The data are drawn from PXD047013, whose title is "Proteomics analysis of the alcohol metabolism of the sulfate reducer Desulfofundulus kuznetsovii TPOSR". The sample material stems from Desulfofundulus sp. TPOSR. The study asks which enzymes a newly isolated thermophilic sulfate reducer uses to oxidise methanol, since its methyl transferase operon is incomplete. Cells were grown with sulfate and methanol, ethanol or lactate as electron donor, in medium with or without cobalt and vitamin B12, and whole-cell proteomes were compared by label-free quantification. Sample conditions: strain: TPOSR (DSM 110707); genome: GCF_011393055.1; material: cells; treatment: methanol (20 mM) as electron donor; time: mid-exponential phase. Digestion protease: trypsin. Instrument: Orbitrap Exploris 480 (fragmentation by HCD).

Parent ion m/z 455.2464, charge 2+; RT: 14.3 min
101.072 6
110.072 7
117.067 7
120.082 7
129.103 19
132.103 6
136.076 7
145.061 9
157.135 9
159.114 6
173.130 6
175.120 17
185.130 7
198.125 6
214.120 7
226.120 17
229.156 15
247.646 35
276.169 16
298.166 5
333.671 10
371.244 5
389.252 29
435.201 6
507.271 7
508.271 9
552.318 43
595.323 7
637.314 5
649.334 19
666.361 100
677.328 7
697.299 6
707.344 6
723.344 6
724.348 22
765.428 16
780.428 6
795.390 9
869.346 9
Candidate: GSVNYITR (0.99)
PTMs: none; Elemental formula: C39H64N12O13; Mass error: +7.3 ppm; Explained intensity: 54%; Order not fixed by the main ion series: G1-S2
Interpreted peaks:
| m/z | ion |
|---|---|
| 117.07 | a2+ |
| 136.08 | Y immonium |
| 145.06 | b2+ |
| 175.12 | y1+ |
| 214.12 | int. VN |
| 226.12 | b3-H2O+ |
| 276.17 | y2+ |
| 371.24 | y3-H2O+ |
| 389.25 | y3+ |
| 552.32 | y4+ |
| 649.33 | y5-NH3+ |
| 666.36 | y5+ |
| 765.43 | y6+ |